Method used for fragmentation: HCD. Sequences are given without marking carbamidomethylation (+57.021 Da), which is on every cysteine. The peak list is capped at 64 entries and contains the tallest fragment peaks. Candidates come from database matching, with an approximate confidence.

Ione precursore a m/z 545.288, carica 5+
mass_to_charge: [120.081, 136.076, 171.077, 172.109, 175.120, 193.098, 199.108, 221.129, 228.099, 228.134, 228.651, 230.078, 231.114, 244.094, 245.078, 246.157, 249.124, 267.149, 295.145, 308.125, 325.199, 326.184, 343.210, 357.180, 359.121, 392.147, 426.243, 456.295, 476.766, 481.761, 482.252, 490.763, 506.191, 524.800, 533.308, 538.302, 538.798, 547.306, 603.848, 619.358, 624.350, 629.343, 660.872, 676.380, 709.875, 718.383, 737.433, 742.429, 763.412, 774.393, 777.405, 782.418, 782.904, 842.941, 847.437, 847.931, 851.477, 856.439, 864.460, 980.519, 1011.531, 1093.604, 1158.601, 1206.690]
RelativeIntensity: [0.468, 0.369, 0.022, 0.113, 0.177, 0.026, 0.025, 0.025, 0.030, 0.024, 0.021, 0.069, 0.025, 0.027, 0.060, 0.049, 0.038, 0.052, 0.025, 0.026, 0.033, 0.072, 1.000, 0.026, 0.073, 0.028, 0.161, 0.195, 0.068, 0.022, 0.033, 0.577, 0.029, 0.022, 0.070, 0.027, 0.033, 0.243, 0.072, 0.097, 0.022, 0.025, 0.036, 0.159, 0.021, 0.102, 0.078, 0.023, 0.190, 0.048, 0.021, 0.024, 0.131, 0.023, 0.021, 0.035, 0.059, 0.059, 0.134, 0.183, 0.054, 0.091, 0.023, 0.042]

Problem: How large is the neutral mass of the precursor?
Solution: 2721.404 Da; that is (m/z − 1.00728) times 5.

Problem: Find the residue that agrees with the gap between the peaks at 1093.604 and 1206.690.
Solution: The two peaks differ by 113.086; this matches leucine or isoleucine (L/I), residue mass 113.084.

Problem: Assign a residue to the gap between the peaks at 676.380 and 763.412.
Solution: The separation is 87.032, consistent with serine (S) at residue mass 87.032.

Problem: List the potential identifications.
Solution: PTARPTINELLNDEFFTSGYIPAR
Estimated confidence: near certain, 99%

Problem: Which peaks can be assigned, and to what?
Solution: 120.08 is imm(F), 136.08 is imm(Y), 172.11 is y3²⁺, 175.12 is y1, 199.11 is b2, 221.13 is int. FT-CO, 228.13 is int. IN, 228.65 is y4²⁺, 230.08 is int. ND, 231.11 is int. FT-H2O, 244.09 is int. NE, 245.08 is int. DE, 246.16 is y2, 249.12 is int. FT, 267.15 is int. FF-CO, 295.15 is int. FF, 308.13 is int. SGY, 325.20 is y3-H2O, 326.18 is y3-NH3, 343.21 is y3, 357.18 is int. INE, 359.12 is int. NDE, 392.15 is int. DEF, 426.24 is b4, 456.30 is y4, 481.76 is b9-H2O²⁺, 482.25 is b9-NH3²⁺, 490.76 is b9²⁺, 506.19 is int. NDEF, 538.30 is b10-H2O²⁺, 538.80 is b10-NH3²⁺, 547.31 is b10²⁺, 603.85 is b11²⁺, 619.36 is y5, 624.35 is b6, 660.87 is b12²⁺, 676.38 is y6, 709.88 is b13-NH3²⁺, 718.38 is b13²⁺, 737.43 is b7, 763.41 is y7, 774.39 is b14-NH3²⁺, 782.90 is b14²⁺, 847.44 is y8-NH3, 847.93 is b15-NH3²⁺, 851.48 is b8, 856.44 is b15²⁺, 864.46 is y8, 980.52 is b9, 1011.53 is y9, 1093.60 is b10, 1158.60 is y10, 1206.69 is b11

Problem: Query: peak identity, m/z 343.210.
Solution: The ion y3 gives the peak at m/z 343.210; it corresponds to the last 3 residues (PAR), charge 1+.

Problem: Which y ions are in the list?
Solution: y1, y2, y3, y4, y5, y6, y7, y8, y9 and y10.

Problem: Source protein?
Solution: Serine/threonine-protein kinase PLK1 (PLK1, P53350), residues 290 to 313.

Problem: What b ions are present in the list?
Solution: b2, b4, b6, b7, b8, b9, b10, b11, b12, b13, b14 and b15.